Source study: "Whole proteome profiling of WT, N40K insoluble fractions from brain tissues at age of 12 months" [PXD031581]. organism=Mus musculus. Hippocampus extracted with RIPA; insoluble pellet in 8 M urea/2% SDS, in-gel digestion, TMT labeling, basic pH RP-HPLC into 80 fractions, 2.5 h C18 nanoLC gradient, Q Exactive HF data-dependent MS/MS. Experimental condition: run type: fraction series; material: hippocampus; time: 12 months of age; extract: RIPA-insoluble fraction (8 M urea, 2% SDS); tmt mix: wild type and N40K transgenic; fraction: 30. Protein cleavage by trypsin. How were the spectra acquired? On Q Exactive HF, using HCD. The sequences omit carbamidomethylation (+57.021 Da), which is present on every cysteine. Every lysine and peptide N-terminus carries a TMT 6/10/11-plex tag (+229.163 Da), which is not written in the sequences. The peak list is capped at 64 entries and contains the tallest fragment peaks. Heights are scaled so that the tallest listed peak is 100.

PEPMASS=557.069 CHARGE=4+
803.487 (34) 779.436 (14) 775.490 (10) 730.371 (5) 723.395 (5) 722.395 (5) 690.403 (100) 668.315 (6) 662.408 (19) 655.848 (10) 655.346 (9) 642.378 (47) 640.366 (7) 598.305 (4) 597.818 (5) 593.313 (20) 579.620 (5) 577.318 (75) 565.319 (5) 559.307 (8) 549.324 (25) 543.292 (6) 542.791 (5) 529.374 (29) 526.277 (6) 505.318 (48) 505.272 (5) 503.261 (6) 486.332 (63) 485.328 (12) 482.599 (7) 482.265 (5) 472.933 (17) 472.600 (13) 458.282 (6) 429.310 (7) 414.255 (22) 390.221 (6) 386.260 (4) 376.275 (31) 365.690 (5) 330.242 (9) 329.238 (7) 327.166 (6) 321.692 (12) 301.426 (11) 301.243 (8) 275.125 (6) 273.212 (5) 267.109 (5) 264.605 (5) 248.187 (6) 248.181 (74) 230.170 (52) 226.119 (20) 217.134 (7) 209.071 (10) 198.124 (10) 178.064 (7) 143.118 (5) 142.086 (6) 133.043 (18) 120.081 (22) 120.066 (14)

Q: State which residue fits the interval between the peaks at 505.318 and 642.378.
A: The gap is 137.060, which matches histidine (H), residue mass 137.059.

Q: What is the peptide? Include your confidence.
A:
* PSYLIIPQTGFHHEK (confidence 99%)

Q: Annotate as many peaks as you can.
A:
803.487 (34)[b5] 779.436 (14)[y4] 775.490 (10)[a5] 730.371 (5)[none] 723.395 (5)[none] 722.395 (5)[none] 690.403 (100)[b4] 668.315 (6)[int PQTGFH] 662.408 (19)[a4] 655.848 (10)[y9^2 iso1] 655.346 (9)[y9^2] 642.378 (47)[y3] 640.366 (7)[none] 598.305 (4)[y8-NH3^2] 597.818 (5)[y8-H2O^2] 593.313 (20)[none] 579.620 (5)[none] 577.318 (75)[b3] 565.319 (5)[none] 559.307 (8)[b3-H2O] 549.324 (25)[a3] 543.292 (6)[y7^2 iso1] 542.791 (5)[y7^2] 529.374 (29)[none] 526.277 (6)[none] 505.318 (48)[y2] 505.272 (5)[none] 503.261 (6)[none] 486.332 (63)[none] 485.328 (12)[none] 482.599 (7)[none] 482.265 (5)[none] 472.933 (17)[none] 472.600 (13)[none] 458.282 (6)[none] 429.310 (7)[none] 414.255 (22)[b2] 390.221 (6)[y4^2] 386.260 (4)[a2] 376.275 (31)[y1] 365.690 (5)[none] 330.242 (9)[none] 329.238 (7)[none] 327.166 (6)[int PQT] 321.692 (12)[y3^2] 301.426 (11)[none] 301.243 (8)[none] 275.125 (6)[int HH] 273.212 (5)[none] 267.109 (5)[int HE] 264.605 (5)[none] 248.187 (6)[none] 248.181 (74)[none] 230.170 (52)[whole tag] 226.119 (20)[int PQ] 217.134 (7)[none] 209.071 (10)[none] 198.124 (10)[int PQ-CO] 178.064 (7)[none] 143.118 (5)[none] 142.086 (6)[none] 133.043 (18)[none] 120.081 (22)[immonium F] 120.066 (14)[none]

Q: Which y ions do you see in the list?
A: y1, y2, y3, y4, y7 and y9.

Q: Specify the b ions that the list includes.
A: b2, b3, b4 and b5.

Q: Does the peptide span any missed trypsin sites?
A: There are none.

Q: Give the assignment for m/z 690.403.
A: The m/z 690.403 peak is b4, meaning the first 4 residues (PSYL), charge 1+.